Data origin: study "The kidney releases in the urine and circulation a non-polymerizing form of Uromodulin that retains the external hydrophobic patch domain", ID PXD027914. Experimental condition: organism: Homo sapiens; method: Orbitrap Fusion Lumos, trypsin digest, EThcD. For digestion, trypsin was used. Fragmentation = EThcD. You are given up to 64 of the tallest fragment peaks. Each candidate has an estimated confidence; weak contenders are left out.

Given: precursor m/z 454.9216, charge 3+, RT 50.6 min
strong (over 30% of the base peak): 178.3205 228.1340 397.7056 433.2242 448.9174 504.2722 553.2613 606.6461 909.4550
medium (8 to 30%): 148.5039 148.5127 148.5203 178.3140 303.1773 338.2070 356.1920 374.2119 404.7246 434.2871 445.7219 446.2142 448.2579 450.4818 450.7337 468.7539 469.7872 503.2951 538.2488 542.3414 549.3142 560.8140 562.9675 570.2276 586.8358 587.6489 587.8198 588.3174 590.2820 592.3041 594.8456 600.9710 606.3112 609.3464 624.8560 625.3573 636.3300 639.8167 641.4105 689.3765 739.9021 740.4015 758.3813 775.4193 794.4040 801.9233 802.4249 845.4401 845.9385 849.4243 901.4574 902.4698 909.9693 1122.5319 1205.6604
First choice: ELLAQAIHGASPR
Probability correct: 90%
Formula: C59H99N19O18
Intensity explained: 15%
Backbone bonds with an ion: 6 of 12
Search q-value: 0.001
Precursor neutral mass: 1361.743 Da
Fragment annotation: 404.72 [y8++], 468.75 [y9++], 504.27 [y10++], 560.81 [y11++], 374.21 [y11+++], 609.35 [z12++], 1205.66 [c12], 606.31 [y6-H2O], 338.21 [b3-H2O], 448.92 [parent-H2O+++]